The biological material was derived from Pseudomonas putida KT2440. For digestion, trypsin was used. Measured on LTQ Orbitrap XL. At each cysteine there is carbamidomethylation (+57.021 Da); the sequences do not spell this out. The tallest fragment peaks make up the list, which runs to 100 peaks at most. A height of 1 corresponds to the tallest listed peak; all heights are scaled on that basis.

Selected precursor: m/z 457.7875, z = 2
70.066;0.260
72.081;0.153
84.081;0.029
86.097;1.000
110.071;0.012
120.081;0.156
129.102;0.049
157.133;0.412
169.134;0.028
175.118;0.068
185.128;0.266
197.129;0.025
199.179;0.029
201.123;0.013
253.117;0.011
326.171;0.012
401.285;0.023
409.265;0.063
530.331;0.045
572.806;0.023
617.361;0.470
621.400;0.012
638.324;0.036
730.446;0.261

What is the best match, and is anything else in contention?
1. ALISEIIR (confidence 0.99)

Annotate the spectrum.
y1	175.118
y3	401.285
y4	530.331
y5	617.361
y6	730.446
b2	185.128
a2	157.133
int(IS)	201.123
Imm-L/I	86.097

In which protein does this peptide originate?
Glyceraldehyde-3-phosphate dehydrogenase (PP_3443, Q88HB7), residues 519 to 526.